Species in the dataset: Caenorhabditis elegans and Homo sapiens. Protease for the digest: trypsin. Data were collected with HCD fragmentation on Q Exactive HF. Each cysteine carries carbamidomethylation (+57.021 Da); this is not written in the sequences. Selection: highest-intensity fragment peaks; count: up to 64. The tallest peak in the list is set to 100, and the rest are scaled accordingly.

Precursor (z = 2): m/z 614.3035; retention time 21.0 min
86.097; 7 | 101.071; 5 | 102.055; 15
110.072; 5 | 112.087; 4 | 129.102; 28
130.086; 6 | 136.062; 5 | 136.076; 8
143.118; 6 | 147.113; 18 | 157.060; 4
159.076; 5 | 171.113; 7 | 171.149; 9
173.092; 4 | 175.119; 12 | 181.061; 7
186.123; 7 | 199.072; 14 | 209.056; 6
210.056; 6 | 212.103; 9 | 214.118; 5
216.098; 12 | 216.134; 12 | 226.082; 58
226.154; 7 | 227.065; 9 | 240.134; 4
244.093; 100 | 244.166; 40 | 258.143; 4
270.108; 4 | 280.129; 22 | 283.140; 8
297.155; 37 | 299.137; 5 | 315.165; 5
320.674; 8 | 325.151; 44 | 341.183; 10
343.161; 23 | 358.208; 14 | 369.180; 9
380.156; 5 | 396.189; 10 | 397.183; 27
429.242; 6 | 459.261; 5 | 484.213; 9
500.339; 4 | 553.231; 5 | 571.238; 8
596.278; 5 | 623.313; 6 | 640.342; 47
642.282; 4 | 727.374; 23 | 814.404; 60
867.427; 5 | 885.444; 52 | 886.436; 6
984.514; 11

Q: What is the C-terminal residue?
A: K = lysine.

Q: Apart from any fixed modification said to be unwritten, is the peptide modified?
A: No reportable modification.

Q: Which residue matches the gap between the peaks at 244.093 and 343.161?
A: The interval measures 99.068 and matches valine (V), residue mass 99.068.

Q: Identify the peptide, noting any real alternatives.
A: ENVASSPNANPK
How sure: confident

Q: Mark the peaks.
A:
102.055 → a1
129.102 → y1-H2O
130.086 → y1-NH3
143.118 → internal-VA-CO
147.113 → y1
159.076 → internal-AS
171.113 → internal-VA
186.123 → internal-NV-CO
212.103 → internal-PN
214.118 → internal-NV
216.098 → a2
226.082 → b2-H2O
226.154 → y2-H2O
227.065 → b2-NH3
240.134 → internal-VAS-H2O
244.093 → b2
244.166 → y2
258.143 → internal-VAS
283.140 → internal-PNA
299.137 → internal-SPN
315.165 → a3
320.674 → y6²⁺
325.151 → b3-H2O
341.183 → y3-NH3
343.161 → b3
358.208 → y3
396.189 → b4-H2O
397.183 → internal-PNAN
429.242 → y4
571.238 → b6-NH3
623.313 → y6-NH3
640.342 → y6
727.374 → y7
814.404 → y8
867.427 → y9-H2O
885.444 → y9
984.514 → y10

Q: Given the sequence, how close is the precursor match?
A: Taking 614.3018 as the calculated m/z, the error equals +2.7 ppm.

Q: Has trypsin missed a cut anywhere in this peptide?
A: Zero.

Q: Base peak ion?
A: The ion observed at m/z 244.093 is b2. It represents the first 2 residues (EN), charge 1+.

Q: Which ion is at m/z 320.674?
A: m/z 320.674 = y6²⁺; the last 6 residues (PNANPK), charge 2+.